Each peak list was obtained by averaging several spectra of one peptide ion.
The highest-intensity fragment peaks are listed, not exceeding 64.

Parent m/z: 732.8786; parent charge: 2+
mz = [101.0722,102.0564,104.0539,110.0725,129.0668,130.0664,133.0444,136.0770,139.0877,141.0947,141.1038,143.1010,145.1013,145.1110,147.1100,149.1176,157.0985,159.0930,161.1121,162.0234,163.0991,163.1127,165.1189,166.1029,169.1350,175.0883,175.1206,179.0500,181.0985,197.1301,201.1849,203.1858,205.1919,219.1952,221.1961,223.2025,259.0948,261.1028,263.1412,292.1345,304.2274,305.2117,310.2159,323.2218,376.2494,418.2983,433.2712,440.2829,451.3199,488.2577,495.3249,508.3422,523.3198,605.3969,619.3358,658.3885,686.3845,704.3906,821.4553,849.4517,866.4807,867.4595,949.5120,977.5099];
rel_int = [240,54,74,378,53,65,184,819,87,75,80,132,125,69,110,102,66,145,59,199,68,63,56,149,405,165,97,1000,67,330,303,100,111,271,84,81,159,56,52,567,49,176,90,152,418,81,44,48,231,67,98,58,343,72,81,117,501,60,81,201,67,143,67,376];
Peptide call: [+304.2054]-AFYYQPVLC[+57.0215] (confidence 99%)
Elemental formula: C63[13C]7H101N14[15N]O17S; Calculated mass: 1463.7426 Da; Bonds covered: 7 of 8; Source protein: PEP-dependent dihydroxyacetone kinase, phosphoryl donor subunit DhaM (dhaM, P37349); Location: 260-268; Residues whose order the peaks leave open: P6-V7
Ion assignments:
y(1): 179.0500
y(2): 292.1345
y(4): 488.2577
b(1): 376.2494
b(2): 523.3198
b(3): 686.3845
b(4): 849.4517
b(5): 977.5099
a(2): 495.3249
a(3): 658.3885
a(4): 821.4553
a(5): 949.5120
internal PV-CO: 169.1350
internal PV: 197.1301
internal PVL: 310.2159
Q immonium: 101.0722
C(cam) immonium: 133.0444
Y immonium: 136.0770
tag ion: 305.2117

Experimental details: Sampled organism(s): Escherichia coli. Fragmentation: HCD.